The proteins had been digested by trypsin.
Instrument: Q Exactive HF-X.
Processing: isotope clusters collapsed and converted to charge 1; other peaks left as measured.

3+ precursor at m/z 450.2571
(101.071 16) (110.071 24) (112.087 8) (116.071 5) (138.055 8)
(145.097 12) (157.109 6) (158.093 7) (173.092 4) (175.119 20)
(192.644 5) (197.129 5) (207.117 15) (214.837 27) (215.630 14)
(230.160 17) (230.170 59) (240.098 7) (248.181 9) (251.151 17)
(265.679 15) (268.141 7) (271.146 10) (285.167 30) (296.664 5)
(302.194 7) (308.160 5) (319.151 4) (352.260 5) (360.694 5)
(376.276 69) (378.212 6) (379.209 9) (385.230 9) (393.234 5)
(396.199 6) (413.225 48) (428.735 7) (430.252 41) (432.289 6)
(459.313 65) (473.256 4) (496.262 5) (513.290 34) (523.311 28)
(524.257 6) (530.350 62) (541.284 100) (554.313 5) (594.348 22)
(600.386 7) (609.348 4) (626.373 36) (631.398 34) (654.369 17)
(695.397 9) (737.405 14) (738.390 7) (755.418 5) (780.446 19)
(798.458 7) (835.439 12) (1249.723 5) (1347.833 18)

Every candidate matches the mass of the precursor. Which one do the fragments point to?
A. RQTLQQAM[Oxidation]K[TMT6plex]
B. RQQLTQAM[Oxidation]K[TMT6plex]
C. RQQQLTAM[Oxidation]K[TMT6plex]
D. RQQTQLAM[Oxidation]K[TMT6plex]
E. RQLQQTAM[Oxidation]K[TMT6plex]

(C)

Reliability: 99%
Peak annotations:
- immonium Q, 101.07
- immonium R-17, 112.09
- b3^2, 207.12
- intact tag, 230.17
- b2-17, 268.14
- b4^2, 271.15
- b2, 285.17
- y1, 376.28
- b6^2, 378.21
- a3, 385.23
- b3-17, 396.20
- b3, 413.23
- y2-64, 459.31
- a4, 513.29
- y2, 523.31
- b4-17, 524.26
- y3-64, 530.35
- b4, 541.28
- y3, 594.35
- a5, 626.37
- y4-64, 631.40
- b5, 654.37
- y4, 695.40
- b6-18, 737.41
- b6-17, 738.39
- b6, 755.42